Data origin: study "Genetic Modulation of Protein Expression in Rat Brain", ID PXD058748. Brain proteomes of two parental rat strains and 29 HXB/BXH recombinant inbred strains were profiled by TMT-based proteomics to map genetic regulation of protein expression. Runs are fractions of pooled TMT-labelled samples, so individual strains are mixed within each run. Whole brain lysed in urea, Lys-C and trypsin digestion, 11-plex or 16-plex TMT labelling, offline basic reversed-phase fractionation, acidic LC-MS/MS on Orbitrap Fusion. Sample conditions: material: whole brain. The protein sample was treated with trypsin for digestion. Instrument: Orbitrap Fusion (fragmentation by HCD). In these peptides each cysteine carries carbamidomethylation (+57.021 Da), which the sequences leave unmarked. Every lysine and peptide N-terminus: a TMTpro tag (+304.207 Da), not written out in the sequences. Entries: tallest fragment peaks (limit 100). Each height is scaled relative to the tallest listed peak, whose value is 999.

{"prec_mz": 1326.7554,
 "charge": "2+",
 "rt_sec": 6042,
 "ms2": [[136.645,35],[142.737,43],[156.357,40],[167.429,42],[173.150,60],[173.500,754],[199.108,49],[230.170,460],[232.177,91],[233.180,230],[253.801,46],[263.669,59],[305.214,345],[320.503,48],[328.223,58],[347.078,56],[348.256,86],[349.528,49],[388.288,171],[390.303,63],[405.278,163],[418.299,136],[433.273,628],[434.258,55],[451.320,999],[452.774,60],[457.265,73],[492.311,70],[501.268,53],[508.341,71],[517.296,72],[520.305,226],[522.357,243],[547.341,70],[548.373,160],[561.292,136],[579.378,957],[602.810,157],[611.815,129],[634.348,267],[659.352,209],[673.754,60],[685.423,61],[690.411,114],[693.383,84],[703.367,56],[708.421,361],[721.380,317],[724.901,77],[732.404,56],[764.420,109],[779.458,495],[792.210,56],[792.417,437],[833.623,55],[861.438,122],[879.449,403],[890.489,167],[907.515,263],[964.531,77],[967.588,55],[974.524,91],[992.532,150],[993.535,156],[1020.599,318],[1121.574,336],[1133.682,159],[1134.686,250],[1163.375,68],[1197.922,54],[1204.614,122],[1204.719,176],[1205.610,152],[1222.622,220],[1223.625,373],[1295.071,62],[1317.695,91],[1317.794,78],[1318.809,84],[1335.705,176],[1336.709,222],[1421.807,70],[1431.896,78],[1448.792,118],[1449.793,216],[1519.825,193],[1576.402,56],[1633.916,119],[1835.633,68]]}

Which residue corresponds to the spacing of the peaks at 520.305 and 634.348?
The observed gap, 114.043, agrees with the residue mass of asparagine (N), 114.043.

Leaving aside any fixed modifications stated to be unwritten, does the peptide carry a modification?
No, there is none to report.

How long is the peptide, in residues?
Peptide length = 20 residues.

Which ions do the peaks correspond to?
451.320 (y(1)), 522.357 (y(2)), 579.378 (y(3)), 708.421 (y(4)), 779.458 (y(5)), 907.515 (y(6)), 1020.599 (y(7)), 1133.682 (y(8)), 1204.719 (y(9)), 1317.794 (y(10)), 433.273 (b(1)), 520.305 (b(2)), 634.348 (b(3)), 721.380 (b(4)), 792.417 (b(5)), 879.449 (b(6)), 992.532 (b(7)), 1121.574 (b(8)), 1222.622 (b(9)), 1335.705 (b(10)), 1448.792 (b(11)), 1519.825 (b(12)), 690.411 (y(4)-H2O), 890.489 (y(6)-NH3), 703.367 (b(4)-H2O), 861.438 (b(6)-H2O), 974.524 (b(7)-H2O), 1204.614 (b(9)-H2O), 1317.695 (b(10)-H2O), 405.278 (a(1)), 492.311 (a(2)), 693.383 (a(4)), 764.420 (a(5)), 964.531 (a(7)), 328.223 (internal TLL), 457.265 (internal LETL), 305.214 (cleaved tag), 993.535 (b(7) iso1), 1205.610 (b(9)-H2O iso1), 1336.709 (b(10) iso1)

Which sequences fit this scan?
QSNSASLETLLALLQAEGAK
Probability correct: 99%
Also possible: none